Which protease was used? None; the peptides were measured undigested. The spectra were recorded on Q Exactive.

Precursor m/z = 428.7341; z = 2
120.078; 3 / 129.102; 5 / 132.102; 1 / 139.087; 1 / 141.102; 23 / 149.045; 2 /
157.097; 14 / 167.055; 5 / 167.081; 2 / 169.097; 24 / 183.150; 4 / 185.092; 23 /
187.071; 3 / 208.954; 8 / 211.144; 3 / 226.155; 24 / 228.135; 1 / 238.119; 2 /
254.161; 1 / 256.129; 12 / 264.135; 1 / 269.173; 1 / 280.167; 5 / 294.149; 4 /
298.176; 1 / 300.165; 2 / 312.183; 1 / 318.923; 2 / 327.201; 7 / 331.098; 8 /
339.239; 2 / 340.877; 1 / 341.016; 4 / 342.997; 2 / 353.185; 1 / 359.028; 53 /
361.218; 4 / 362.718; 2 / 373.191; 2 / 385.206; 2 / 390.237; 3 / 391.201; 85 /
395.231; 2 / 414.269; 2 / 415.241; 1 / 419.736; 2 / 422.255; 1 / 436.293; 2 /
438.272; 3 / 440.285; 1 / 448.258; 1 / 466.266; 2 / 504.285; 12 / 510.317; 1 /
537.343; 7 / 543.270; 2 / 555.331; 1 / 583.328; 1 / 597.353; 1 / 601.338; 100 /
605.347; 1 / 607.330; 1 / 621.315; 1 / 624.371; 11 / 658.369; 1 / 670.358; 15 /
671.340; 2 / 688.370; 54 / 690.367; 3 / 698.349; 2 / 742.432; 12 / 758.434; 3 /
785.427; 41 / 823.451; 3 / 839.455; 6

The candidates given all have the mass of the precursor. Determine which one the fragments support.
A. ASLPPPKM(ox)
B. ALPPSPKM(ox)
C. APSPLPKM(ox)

APSPLPKM(ox), candidate C. Totals of matched b and y ions: 4 for A, 4 for B and 10 for C.

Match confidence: 99%
Peak identities:
601.338 → y5
391.201 → y3
688.370 → y6
785.427 → y7
169.097 → b2
226.155 → internal-PK
141.102 → a2
185.092 → internal-PS
670.358 → y6-H2O
157.097 → internal-PS-CO
256.129 → b3
504.285 → y4
624.371 → y6-CH4SO
327.201 → y3-CH4SO
537.343 → y5-CH4SO
280.167 → internal-SPL-H2O
183.150 → internal-PL-CO
294.149 → y2
211.144 → internal-PL
438.272 → a5
238.119 → b3-H2O
395.231 → internal-PSPL
466.266 → b5
167.081 → internal-PS-H2O
436.293 → internal-PLPK
339.239 → internal-LPK
373.191 → y3-H2O
671.340 → y6-NH3
448.258 → b5-H2O
353.185 → b4
298.176 → internal-SPL
228.135 → a3
440.285 → y4-CH4SO